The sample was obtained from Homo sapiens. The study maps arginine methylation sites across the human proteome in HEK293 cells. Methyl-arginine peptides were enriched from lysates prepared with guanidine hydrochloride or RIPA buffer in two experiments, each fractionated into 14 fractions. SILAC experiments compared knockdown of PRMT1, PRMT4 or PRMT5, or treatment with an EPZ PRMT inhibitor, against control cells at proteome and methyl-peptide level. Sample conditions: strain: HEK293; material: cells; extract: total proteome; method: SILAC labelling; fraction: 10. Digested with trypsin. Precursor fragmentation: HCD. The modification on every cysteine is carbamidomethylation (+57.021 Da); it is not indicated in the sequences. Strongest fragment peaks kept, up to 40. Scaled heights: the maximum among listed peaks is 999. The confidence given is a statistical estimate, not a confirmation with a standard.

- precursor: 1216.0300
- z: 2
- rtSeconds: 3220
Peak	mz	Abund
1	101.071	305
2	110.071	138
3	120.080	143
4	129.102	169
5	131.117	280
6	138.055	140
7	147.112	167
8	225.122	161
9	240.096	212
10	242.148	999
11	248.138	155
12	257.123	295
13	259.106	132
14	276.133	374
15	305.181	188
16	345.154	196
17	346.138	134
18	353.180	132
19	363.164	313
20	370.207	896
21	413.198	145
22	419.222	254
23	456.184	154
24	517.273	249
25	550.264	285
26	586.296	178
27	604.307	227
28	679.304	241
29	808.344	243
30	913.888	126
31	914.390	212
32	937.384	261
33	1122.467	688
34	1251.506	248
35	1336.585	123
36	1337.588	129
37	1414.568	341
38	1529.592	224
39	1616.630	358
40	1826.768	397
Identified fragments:
147.112 y1
305.181 y3
419.222 y4
550.264 y5
679.304 y6
808.344 y7
937.384 y8
1122.467 y10
1251.506 y11
1414.568 y12
1529.592 y13
1616.630 y14
1826.768 y16
913.888 y16++
242.148 b2
370.207 b3
517.273 b4
604.307 b5
129.102 y1-H2O
225.122 b2-NH3
353.180 b3-NH3
586.296 b5-H2O
248.138 internal QF-CO
257.123 internal QQ
276.133 internal QF
345.154 internal QFS-H2O
363.164 internal QFS
413.198 internal PLSD
101.071 Imm-Q
120.080 Imm-F
914.390 y16++ isotope
Match: LQQFSPLSDYEGQEEEMNGTK with an M+1 precursor
Confidence: 90%
Modifications: none | Bonds covered: 16 of 20 | Protein match: Protein TASOR (TASOR, Q9UK61) | Location: 629-649 | Organism: Homo sapiens | Measured neutral mass: 2430.045 Da (M+1 peak)